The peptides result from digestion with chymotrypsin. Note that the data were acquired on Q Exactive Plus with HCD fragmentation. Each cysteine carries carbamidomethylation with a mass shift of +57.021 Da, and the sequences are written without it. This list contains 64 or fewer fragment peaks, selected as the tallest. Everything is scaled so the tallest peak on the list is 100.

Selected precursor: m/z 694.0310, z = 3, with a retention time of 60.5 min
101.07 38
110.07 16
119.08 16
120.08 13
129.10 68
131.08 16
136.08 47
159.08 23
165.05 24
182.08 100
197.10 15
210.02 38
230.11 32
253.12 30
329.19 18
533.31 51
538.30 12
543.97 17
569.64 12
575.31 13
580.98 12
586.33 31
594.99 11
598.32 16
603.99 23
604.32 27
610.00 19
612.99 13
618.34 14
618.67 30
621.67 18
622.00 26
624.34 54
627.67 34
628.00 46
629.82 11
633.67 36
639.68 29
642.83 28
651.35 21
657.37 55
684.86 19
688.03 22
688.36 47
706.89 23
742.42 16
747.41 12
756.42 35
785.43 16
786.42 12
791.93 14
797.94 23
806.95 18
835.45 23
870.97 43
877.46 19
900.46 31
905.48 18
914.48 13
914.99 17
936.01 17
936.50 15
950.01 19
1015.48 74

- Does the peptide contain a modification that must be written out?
  No modification to report.

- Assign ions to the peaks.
  m/z 182.08: y1 +Y
m/z 253.12: y2 +A
m/z 533.31: y9 2+
m/z 586.33: b6
m/z 657.37: b7 +A
m/z 329.19: b7 2+
m/z 785.43: b8 +Q
m/z 900.46: b9 +D
m/z 1015.48: b10 +D
m/z 642.83: b12 2+ +LR
m/z 706.89: b13 2+ +K
m/z 756.42: b14 2+ +V
m/z 806.95: b15 2+ +T
m/z 870.97: b16 2+ +Q
m/z 914.48: b17 2+ +S
m/z 950.01: b18 2+ +A
m/z 197.10: b2-NH3
m/z 747.41: b14-H2O 2+
m/z 797.94: b15-H2O 2+
m/z 905.48: b17-H2O 2+
m/z 688.03: p-H2O 3+
m/z 688.36: p-NH3 3+
m/z 131.08: int TG-CO
m/z 159.08: int TG
m/z 230.11: int TQ
m/z 101.07: immonium Q
m/z 136.08: immonium Y

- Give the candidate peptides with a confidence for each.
  GRITTGAQDDLRKVTQSAY
Reliability: 99%

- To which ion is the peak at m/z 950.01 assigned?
  m/z 950.01 is identified as b18 2+, representing the first 18 residues (GRITTGAQDDLRKVTQSA), charge 2+.